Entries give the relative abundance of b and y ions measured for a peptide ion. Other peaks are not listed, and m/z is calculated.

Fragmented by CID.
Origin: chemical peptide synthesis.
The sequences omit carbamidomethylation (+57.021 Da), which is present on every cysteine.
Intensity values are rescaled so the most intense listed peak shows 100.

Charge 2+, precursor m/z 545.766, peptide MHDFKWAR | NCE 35
[175.12, 8.2] <y1+>
[246.16, 4.1] <y2+>
[269.11, 51.0] <b2+>
[354.20, 2.0] <y5++>
[384.13, 18.4] <b3+>
[411.72, 6.1] <y6++>
[423.19, 2.0] <b6++>
[432.24, 20.4] <y3+>
[458.71, 14.3] <b7++>
[480.25, 51.0] <y7++>
[531.20, 38.8] <b4+>
[560.33, 12.2] <y4+>
[659.30, 6.1] <b5+>
[707.40, 38.8] <y5+>
[822.43, 100.0] <y6+>
[845.38, 4.1] <b6+>
[916.41, 8.2] <b7+>
[959.48, 8.2] <y7+>

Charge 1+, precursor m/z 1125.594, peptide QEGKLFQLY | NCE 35
[443.22, 5.6] <b4+>
[556.31, 8.3] <b5+>
[570.29, 1.4] <y4+>
[683.38, 4.2] <y5+>
[703.38, 22.2] <b6+>
[811.47, 9.7] <y6+>
[831.44, 31.9] <b7+>
[868.49, 59.7] <y7+>
[944.52, 100.0] <b8+>
[997.54, 2.8] <y8+>

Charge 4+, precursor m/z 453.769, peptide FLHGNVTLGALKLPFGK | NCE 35
[199.61, 2.0] <b3++>
[224.63, 3.0] <y4++>
[261.16, 2.0] <b2+>
[281.17, 2.0] <y5++>
[310.86, 2.0] <y9+++>
[334.68, 3.0] <b6++>
[345.22, 2.0] <y6++>
[348.56, 13.0] <y10+++>
[351.20, 2.0] <y3+>
[382.24, 9.0] <y11+++>
[385.20, 18.0] <b7++>
[398.22, 6.0] <b3+>
[401.76, 6.0] <y7++>
[415.26, 3.0] <y12+++>
[437.28, 14.0] <y8++>
[441.75, 8.0] <b8++>
[448.26, 9.0] <y4+>
[465.79, 50.0] <y9++>
[470.26, 1.0] <b9++>
[472.29, 1.0] <y14+++>
[517.97, 6.0] <y15+++>
[522.33, 100.0] <y10++>
[555.67, 12.0] <y16+++>
[561.34, 3.0] <y5+>
[562.32, 3.0] <b11++>
[569.28, 4.0] <b5+>
[572.86, 55.0] <y11++>
[622.39, 4.0] <y12++>
[626.36, 2.0] <b12++>
[668.35, 9.0] <b6+>
[682.91, 2.0] <b13++>
[689.43, 2.0] <y6+>
[769.40, 5.0] <b7+>

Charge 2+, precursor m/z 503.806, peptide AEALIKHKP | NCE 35
[201.09, 5.0] <b2+>
[244.17, 2.0] <y2+>
[272.12, 4.0] <b3+>
[368.25, 1.0] <y6++>
[381.22, 5.0] <y3+>
[382.23, 1.0] <b7++>
[385.21, 5.0] <b4+>
[403.77, 18.0] <y7++>
[446.27, 100.0] <b8++>
[468.29, 5.0] <y8++>
[622.40, 5.0] <y5+>
[735.49, 1.0] <y6+>
[763.45, 2.0] <b7+>
[891.54, 10.0] <b8+>

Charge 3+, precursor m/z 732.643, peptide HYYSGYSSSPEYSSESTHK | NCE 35
[284.17, 2.0] <y2+>
[301.13, 11.0] <b2+>
[344.67, 1.0] <y6++>
[385.22, 1.0] <y3+>
[386.16, 4.0] <b6++>
[429.67, 5.0] <b7++>
[464.19, 5.0] <b3+>
[469.71, 7.0] <y8++>
[472.25, 6.0] <y4+>
[473.19, 2.0] <b8++>
[516.71, 2.0] <b9++>
[534.24, 2.0] <y9++>
[551.22, 3.0] <b4+>
[565.23, 7.0] <b10++>
[582.76, 100.0] <y10++>
[601.29, 7.0] <y5+>
[608.25, 15.0] <b5+>
[626.28, 15.0] <y11++>
[629.75, 2.0] <b11++>
[669.79, 4.0] <y12++>
[688.33, 18.0] <y6+>
[711.29, 6.0] <b12++>
[713.31, 4.0] <y13++>
[754.80, 2.0] <b13++>
[771.31, 19.0] <b6+>
[775.36, 29.0] <y7+>
[823.35, 6.0] <y15++>
[858.34, 13.0] <b7+>
[866.87, 15.0] <y16++>
[906.36, 1.0] <b16++>
[938.42, 22.0] <y8+>
[945.37, 10.0] <b8+>
[948.40, 69.0] <y17++>
[1025.41, 7.0] <b18++>
[1029.93, 25.0] <y18++>
[1032.41, 34.0] <b9+>
[1067.46, 7.0] <y9+>
[1164.52, 40.0] <y10+>
[1251.55, 3.0] <y11+>
[1258.50, 7.0] <b11+>
[1338.58, 1.0] <y12+>
[1425.61, 1.0] <y13+>

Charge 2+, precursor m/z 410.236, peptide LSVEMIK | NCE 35
[147.11, 4.0] <y1+>
[201.12, 33.0] <b2+>
[260.20, 2.0] <y2+>
[310.18, 6.0] <y5++>
[391.24, 6.0] <y3+>
[429.23, 2.0] <b4+>
[520.28, 18.0] <y4+>
[560.27, 2.0] <b5+>
[619.35, 100.0] <y5+>
[673.36, 4.0] <b6+>
[706.38, 38.0] <y6+>

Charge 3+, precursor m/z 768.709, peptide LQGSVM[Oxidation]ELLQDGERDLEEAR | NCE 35
[242.15, 4.0] <b2+>
[537.76, 6.0] <y9++>
[595.28, 2.0] <y10++>
[659.31, 3.0] <y11++>
[715.85, 4.0] <y12++>
[836.91, 3.0] <y14++>
[910.43, 10.0] <y15++>
[959.96, 5.0] <y16++>
[1003.48, 7.0] <y17++>
[1029.99, 2.0] <b18++>
[1031.99, 100.0] <y18++>
[1074.52, 1.0] <y9+>
[1096.02, 2.0] <y19++>

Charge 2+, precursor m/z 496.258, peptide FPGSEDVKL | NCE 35
[245.13, 10.0] <b2+>
[260.20, 10.0] <y2+>
[302.15, 2.0] <b3+>
[359.27, 59.0] <y3+>
[389.18, 3.0] <b4+>
[422.72, 100.0] <y8++>
[430.71, 5.0] <b8++>
[474.29, 5.0] <y4+>
[518.22, 2.0] <b5+>
[603.33, 3.0] <y5+>
[633.25, 73.0] <b6+>
[690.37, 3.0] <y6+>
[732.32, 28.0] <b7+>
[747.39, 42.0] <y7+>
[844.44, 12.0] <y8+>
[860.41, 13.0] <b8+>

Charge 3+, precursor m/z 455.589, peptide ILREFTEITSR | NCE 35
[175.12, 3.0] <y1+>
[182.10, 1.0] <y3++>
[227.18, 5.0] <b2+>
[238.65, 13.0] <y4++>
[262.15, 19.0] <y2+>
[303.17, 3.0] <y5++>
[330.20, 2.0] <b5++>
[353.69, 6.0] <y6++>
[363.20, 100.0] <y3+>
[380.72, 16.0] <b6++>
[383.28, 7.0] <b3+>
[427.22, 7.0] <y7++>
[445.24, 49.0] <b7++>
[476.28, 71.0] <y4+>
[501.78, 25.0] <b8++>
[512.32, 2.0] <b4+>
[552.31, 8.0] <b9++>
[569.80, 36.0] <y9++>
[595.82, 1.0] <b10++>
[605.33, 32.0] <y5+>
[626.34, 16.0] <y10++>
[659.39, 9.0] <b5+>
[706.37, 4.0] <y6+>
[760.44, 14.0] <b6+>
[889.48, 27.0] <b7+>

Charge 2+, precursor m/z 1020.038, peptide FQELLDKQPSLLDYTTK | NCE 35
[349.21, 4.0] <y3+>
[405.18, 8.0] <b3+>
[470.75, 1.0] <y8++>
[501.77, 3.0] <b8++>
[512.27, 22.0] <y4+>
[518.26, 10.0] <b4+>
[519.28, 3.0] <y9++>
[627.30, 13.0] <y5+>
[631.34, 8.0] <b5+>
[647.36, 1.0] <y11++>
[650.35, 1.0] <b11++>
[704.87, 1.0] <y12++>
[740.38, 11.0] <y6+>
[746.37, 16.0] <b6+>
[761.41, 2.0] <y13++>
[764.41, 4.0] <b13++>
[817.95, 8.0] <y14++>
[845.94, 1.0] <b14++>
[853.47, 5.0] <y7+>
[874.47, 14.0] <b7+>
[882.47, 14.0] <y15++>
[896.46, 2.0] <b15++>
[940.50, 7.0] <y8+>
[946.99, 4.0] <b16++>
[1002.53, 100.0] <b8+>
[1037.55, 94.0] <y9+>
[1099.58, 2.0] <b9+>
[1165.61, 23.0] <y10+>
[1186.61, 3.0] <b10+>
[1293.70, 42.0] <y11+>
[1299.69, 8.0] <b11+>
[1408.73, 32.0] <y12+>
[1412.78, 10.0] <b12+>
[1521.82, 16.0] <y13+>
[1527.81, 24.0] <b13+>
[1634.90, 3.0] <y14+>
[1690.87, 6.0] <b14+>
[1763.94, 3.0] <y15+>
[1791.92, 4.0] <b15+>
[1892.96, 2.0] <b16+>